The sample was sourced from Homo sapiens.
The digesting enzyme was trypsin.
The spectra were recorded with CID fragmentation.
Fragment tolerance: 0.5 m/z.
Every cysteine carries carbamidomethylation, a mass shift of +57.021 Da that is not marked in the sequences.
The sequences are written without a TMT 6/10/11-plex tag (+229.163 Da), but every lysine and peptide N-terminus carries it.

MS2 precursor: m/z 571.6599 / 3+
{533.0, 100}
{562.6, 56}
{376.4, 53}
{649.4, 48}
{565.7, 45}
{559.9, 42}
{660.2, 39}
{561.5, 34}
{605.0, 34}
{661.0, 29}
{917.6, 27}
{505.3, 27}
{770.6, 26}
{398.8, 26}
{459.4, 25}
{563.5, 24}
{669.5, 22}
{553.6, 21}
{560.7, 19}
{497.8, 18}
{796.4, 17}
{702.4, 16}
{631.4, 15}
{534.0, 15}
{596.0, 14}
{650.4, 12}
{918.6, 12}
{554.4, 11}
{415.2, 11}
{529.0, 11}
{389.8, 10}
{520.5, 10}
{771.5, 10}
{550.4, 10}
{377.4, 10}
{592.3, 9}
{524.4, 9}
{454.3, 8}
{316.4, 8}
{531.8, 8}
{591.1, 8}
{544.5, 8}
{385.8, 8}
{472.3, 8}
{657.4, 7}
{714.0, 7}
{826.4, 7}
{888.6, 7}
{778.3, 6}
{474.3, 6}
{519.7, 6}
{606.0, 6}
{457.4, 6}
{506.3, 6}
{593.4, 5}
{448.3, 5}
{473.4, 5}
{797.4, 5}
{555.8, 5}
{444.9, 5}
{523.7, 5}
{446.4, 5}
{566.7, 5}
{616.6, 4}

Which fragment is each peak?
376.4 → y1
377.4 → y1+i
385.8 → b5²⁺
398.8 → y5²⁺
459.4 → b6²⁺
472.3 → y6²⁺
505.3 → y2
506.3 → y2+i
529.0 → y7²⁺
533.0 → b7²⁺
561.5 → b8²⁺
565.7 → prec-H2O³⁺
592.3 → y3
596.0 → b9-H2O²⁺
605.0 → b9²⁺
631.4 → y4-H2O
649.4 → y4
650.4 → y4+i
657.4 → b4
669.5 → b10²⁺
770.6 → b5
771.5 → b5+i
796.4 → y5
797.4 → y5+i
917.6 → b6
918.6 → b6+i

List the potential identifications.
1) LSINLFM[Oxidation]GSEK, 99%

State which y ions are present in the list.
y1, y2, y3, y4, y5, y6 and y7.

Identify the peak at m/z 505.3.
Peak m/z 505.3 -> y2: the last 2 residues (EK), charge 1+.